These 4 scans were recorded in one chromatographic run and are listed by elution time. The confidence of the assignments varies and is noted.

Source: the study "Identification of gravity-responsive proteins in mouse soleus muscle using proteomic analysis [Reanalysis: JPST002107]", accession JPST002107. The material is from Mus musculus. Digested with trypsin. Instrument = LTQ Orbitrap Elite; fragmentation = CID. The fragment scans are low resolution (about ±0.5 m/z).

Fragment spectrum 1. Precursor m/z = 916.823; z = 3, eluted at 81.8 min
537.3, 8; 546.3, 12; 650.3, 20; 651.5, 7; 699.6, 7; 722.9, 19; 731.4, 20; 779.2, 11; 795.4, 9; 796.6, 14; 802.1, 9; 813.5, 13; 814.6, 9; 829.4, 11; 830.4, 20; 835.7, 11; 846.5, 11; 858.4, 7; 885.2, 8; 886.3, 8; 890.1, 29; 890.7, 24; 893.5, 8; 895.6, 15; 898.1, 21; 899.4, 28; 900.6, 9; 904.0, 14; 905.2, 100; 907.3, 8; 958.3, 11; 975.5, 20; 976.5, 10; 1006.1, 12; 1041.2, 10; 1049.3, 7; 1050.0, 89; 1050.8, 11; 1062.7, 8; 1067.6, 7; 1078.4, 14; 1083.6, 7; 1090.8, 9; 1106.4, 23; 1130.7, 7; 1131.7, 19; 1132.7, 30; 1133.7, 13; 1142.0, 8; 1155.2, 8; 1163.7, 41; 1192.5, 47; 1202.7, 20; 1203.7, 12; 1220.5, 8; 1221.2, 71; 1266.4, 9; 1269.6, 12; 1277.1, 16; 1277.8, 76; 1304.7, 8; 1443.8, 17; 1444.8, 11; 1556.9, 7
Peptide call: LYSTWIGGSILASLDTFKKM[Oxidation]WVSK picked at isotope +1
Confidence: 40%
Competing matches: other - 60%
Precursor neutral mass: 2747.447 Da (M+1 peak)
Matched peaks:
537.3, 8 = n/a; 546.3, 12 = n/a; 650.3, 20 = n/a; 651.5, 7 = n/a; 699.6, 7 = n/a; 722.9, 19 = b(14)-H2O^2+; 731.4, 20 = n/a; 779.2, 11 = y(13)^2+; 795.4, 9 = n/a; 796.6, 14 = n/a; 802.1, 9 = n/a; 813.5, 13 = n/a; 814.6, 9 = n/a; 829.4, 11 = n/a; 830.4, 20 = n/a; 835.7, 11 = y(14)^2+; 846.5, 11 = n/a; 858.4, 7 = n/a; 885.2, 8 = n/a; 886.3, 8 = n/a; 890.1, 29 = n/a; 890.7, 24 = n/a; 893.5, 8 = n/a; 895.6, 15 = n/a; 898.1, 21 = n/a; 899.4, 28 = n/a; 900.6, 9 = n/a; 904.0, 14 = n/a; 905.2, 100 = n/a; 907.3, 8 = n/a; 958.3, 11 = n/a; 975.5, 20 = n/a; 976.5, 10 = n/a; 1006.1, 12 = n/a; 1041.2, 10 = n/a; 1049.3, 7 = y(19)^2+; 1050.0, 89 = n/a; 1050.8, 11 = n/a; 1062.7, 8 = n/a; 1067.6, 7 = n/a; 1078.4, 14 = b(10); 1083.6, 7 = n/a; 1090.8, 9 = n/a; 1106.4, 23 = n/a; 1130.7, 7 = n/a; 1131.7, 19 = n/a; 1132.7, 30 = n/a; 1133.7, 13 = n/a; 1142.0, 8 = y(20)^2+; 1155.2, 8 = n/a; 1163.7, 41 = a(11); 1192.5, 47 = y(21)^2+; 1202.7, 20 = n/a; 1203.7, 12 = n/a; 1220.5, 8 = n/a; 1221.2, 71 = n/a; 1266.4, 9 = n/a; 1269.6, 12 = n/a; 1277.1, 16 = n/a; 1277.8, 76 = n/a; 1304.7, 8 = n/a; 1443.8, 17 = n/a; 1444.8, 11 = n/a; 1556.9, 7 = y(13)

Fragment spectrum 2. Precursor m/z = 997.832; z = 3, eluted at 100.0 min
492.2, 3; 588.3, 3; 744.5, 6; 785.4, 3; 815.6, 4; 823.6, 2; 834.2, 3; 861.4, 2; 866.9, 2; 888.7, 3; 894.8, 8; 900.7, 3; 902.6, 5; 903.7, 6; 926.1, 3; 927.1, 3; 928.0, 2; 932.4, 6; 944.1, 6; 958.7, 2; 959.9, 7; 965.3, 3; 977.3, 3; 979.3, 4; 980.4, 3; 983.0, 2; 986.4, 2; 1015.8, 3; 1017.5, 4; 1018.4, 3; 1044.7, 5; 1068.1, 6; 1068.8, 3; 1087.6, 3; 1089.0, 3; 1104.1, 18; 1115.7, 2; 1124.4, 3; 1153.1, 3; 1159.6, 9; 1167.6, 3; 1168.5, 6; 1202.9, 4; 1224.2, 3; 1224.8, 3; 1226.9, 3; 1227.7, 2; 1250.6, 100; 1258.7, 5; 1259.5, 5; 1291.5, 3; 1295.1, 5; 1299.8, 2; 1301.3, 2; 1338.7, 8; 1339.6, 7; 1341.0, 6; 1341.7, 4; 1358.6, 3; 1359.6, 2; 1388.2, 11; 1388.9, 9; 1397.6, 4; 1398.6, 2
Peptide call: SQ[Deamidated]VNDLQATFSGIHSFQDLSAGVLAQTR
Confidence: 60%
Competing matches: SQVN[Deamidated]DLQATFSGIHSFQDLSAGVLAQTR - 25%; other - 15%
Source protein: Perilipin-3 (Plin3, Q9DBG5); Precursor neutral mass: 2990.474 Da
Matched peaks, assuming the first:
492.2, 3 = n/a; 588.3, 3 = y(5); 744.5, 6 = y(7); 785.4, 3 = n/a; 815.6, 4 = n/a; 823.6, 2 = n/a; 834.2, 3 = n/a; 861.4, 2 = n/a; 866.9, 2 = n/a; 888.7, 3 = n/a; 894.8, 8 = n/a; 900.7, 3 = y(17)^2+; 902.6, 5 = y(9); 903.7, 6 = n/a; 926.1, 3 = n/a; 927.1, 3 = n/a; 928.0, 2 = n/a; 932.4, 6 = n/a; 944.1, 6 = y(18)^2+; 958.7, 2 = n/a; 959.9, 7 = n/a; 965.3, 3 = n/a; 977.3, 3 = n/a; 979.3, 4 = n/a; 980.4, 3 = n/a; 983.0, 2 = n/a; 986.4, 2 = n/a; 1015.8, 3 = n/a; 1017.5, 4 = n/a; 1018.4, 3 = n/a; 1044.7, 5 = n/a; 1068.1, 6 = y(20)^2+; 1068.8, 3 = n/a; 1087.6, 3 = b(10)-H2O; 1089.0, 3 = n/a; 1104.1, 18 = n/a; 1115.7, 2 = n/a; 1124.4, 3 = n/a; 1153.1, 3 = n/a; 1159.6, 9 = y(22)-NH3^2+; 1167.6, 3 = y(22)^2+; 1168.5, 6 = n/a; 1202.9, 4 = n/a; 1224.2, 3 = y(23)^2+; 1224.8, 3 = n/a; 1226.9, 3 = n/a; 1227.7, 2 = n/a; 1250.6, 100 = b(24)-H2O^2+ or b(24)-NH3^2+; 1258.7, 5 = y(12); 1259.5, 5 = n/a; 1291.5, 3 = n/a; 1295.1, 5 = n/a; 1299.8, 2 = n/a; 1301.3, 2 = n/a; 1338.7, 8 = n/a; 1339.6, 7 = n/a; 1341.0, 6 = n/a; 1341.7, 4 = n/a; 1358.6, 3 = n/a; 1359.6, 2 = n/a; 1388.2, 11 = y(26)^2+; 1388.9, 9 = n/a; 1397.6, 4 = n/a; 1398.6, 2 = n/a

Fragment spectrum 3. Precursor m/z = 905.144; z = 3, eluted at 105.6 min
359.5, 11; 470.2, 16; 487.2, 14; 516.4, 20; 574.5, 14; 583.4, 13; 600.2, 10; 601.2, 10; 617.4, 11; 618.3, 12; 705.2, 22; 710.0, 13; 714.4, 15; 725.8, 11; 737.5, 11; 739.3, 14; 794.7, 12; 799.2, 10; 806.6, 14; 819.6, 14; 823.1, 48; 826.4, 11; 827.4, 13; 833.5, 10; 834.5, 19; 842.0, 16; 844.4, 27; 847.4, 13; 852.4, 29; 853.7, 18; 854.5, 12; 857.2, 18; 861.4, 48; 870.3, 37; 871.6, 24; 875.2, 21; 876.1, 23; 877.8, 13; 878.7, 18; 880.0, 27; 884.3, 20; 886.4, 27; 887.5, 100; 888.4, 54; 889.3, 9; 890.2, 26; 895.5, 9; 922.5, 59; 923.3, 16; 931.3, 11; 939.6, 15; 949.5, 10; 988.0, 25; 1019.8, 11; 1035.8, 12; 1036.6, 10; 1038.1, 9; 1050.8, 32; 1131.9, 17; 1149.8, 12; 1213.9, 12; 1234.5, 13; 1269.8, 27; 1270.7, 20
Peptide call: NPAETLLLSEPLN[Deamidated]GDLLGQYSQLAR
Confidence: 75%
Competing matches: NPAETLLLSEPLNGDLLGQYSQLAR picked at isotope +1 - 15%
Source protein: Deaminated glutathione amidase (Nit1, Q8VDK1); Precursor neutral mass: 2712.410 Da
Matched peaks, assuming the first:
359.5, 11 = n/a; 470.2, 16 = n/a; 487.2, 14 = y(4); 516.4, 20 = n/a; 574.5, 14 = n/a; 583.4, 13 = n/a; 600.2, 10 = n/a; 601.2, 10 = n/a; 617.4, 11 = n/a; 618.3, 12 = n/a; 705.2, 22 = n/a; 710.0, 13 = n/a; 714.4, 15 = n/a; 725.8, 11 = b(14)^2+; 737.5, 11 = y(6); 739.3, 14 = b(7); 794.7, 12 = n/a; 799.2, 10 = n/a; 806.6, 14 = n/a; 819.6, 14 = n/a; 823.1, 48 = y(15)^2+; 826.4, 11 = n/a; 827.4, 13 = n/a; 833.5, 10 = n/a; 834.5, 19 = b(8)-H2O; 842.0, 16 = n/a; 844.4, 27 = n/a; 847.4, 13 = y(7)-H2O; 852.4, 29 = b(8); 853.7, 18 = n/a; 854.5, 12 = n/a; 857.2, 18 = n/a; 861.4, 48 = n/a; 870.3, 37 = n/a; 871.6, 24 = n/a; 875.2, 21 = n/a; 876.1, 23 = n/a; 877.8, 13 = n/a; 878.7, 18 = n/a; 880.0, 27 = n/a; 884.3, 20 = n/a; 886.4, 27 = n/a; 887.5, 100 = b(17)-H2O^2+ or y(16)^2+; 888.4, 54 = n/a; 889.3, 9 = n/a; 890.2, 26 = n/a; 895.5, 9 = n/a; 922.5, 59 = y(8); 923.3, 16 = y(8) M+1; 931.3, 11 = n/a; 939.6, 15 = b(9); 949.5, 10 = n/a; 988.0, 25 = y(18)^2+; 1019.8, 11 = n/a; 1035.8, 12 = n/a; 1036.6, 10 = n/a; 1038.1, 9 = n/a; 1050.8, 32 = n/a; 1131.9, 17 = n/a; 1149.8, 12 = n/a; 1213.9, 12 = n/a; 1234.5, 13 = n/a; 1269.8, 27 = n/a; 1270.7, 20 = n/a

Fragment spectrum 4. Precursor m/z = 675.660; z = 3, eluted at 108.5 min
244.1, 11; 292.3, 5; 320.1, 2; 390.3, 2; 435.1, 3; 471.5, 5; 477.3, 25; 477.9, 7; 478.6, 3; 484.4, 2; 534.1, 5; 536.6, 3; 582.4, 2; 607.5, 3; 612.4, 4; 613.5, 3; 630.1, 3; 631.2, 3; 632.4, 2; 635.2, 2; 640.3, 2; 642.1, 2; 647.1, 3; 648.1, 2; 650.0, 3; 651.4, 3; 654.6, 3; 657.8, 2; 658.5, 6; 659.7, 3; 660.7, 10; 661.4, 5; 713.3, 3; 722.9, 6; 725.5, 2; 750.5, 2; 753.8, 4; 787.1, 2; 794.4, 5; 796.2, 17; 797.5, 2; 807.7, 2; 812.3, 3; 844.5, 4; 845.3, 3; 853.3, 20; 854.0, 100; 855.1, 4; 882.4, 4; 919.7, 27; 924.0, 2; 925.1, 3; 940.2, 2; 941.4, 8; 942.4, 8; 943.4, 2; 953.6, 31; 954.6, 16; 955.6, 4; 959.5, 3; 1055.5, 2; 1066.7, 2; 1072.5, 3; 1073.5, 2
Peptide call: [Carbamidomethyl]-MMDFETFLPMLQHISK
Confidence: 60%
Competing matches: MM[Carbamidomethyl]DFETFLPMLQHISK - 10%; other - 30%
Precursor neutral mass: 2023.958 Da
Matched peaks, assuming the first:
244.1, 11 = n/a; 292.3, 5 = n/a; 320.1, 2 = b(2); 390.3, 2 = n/a; 435.1, 3 = b(3); 471.5, 5 = n/a; 477.3, 25 = y(8)^2+; 477.9, 7 = n/a; 478.6, 3 = n/a; 484.4, 2 = y(4); 534.1, 5 = n/a; 536.6, 3 = n/a; 582.4, 2 = n/a; 607.5, 3 = n/a; 612.4, 4 = y(5); 613.5, 3 = n/a; 630.1, 3 = n/a; 631.2, 3 = n/a; 632.4, 2 = n/a; 635.2, 2 = n/a; 640.3, 2 = n/a; 642.1, 2 = n/a; 647.1, 3 = n/a; 648.1, 2 = n/a; 650.0, 3 = n/a; 651.4, 3 = n/a; 654.6, 3 = n/a; 657.8, 2 = n/a; 658.5, 6 = n/a; 659.7, 3 = n/a; 660.7, 10 = n/a; 661.4, 5 = n/a; 713.3, 3 = n/a; 722.9, 6 = n/a; 725.5, 2 = y(6); 750.5, 2 = n/a; 753.8, 4 = n/a; 787.1, 2 = n/a; 794.4, 5 = b(6)-H2O; 796.2, 17 = y(13)^2+; 797.5, 2 = n/a; 807.7, 2 = n/a; 812.3, 3 = b(6); 844.5, 4 = n/a; 845.3, 3 = n/a; 853.3, 20 = y(14)^2+; 854.0, 100 = n/a; 855.1, 4 = n/a; 882.4, 4 = n/a; 919.7, 27 = n/a; 924.0, 2 = n/a; 925.1, 3 = n/a; 940.2, 2 = n/a; 941.4, 8 = b(7)-H2O; 942.4, 8 = n/a; 943.4, 2 = n/a; 953.6, 31 = y(8); 954.6, 16 = y(8) M+1; 955.6, 4 = n/a; 959.5, 3 = b(7); 1055.5, 2 = n/a; 1066.7, 2 = n/a; 1072.5, 3 = b(8); 1073.5, 2 = b(8) M+1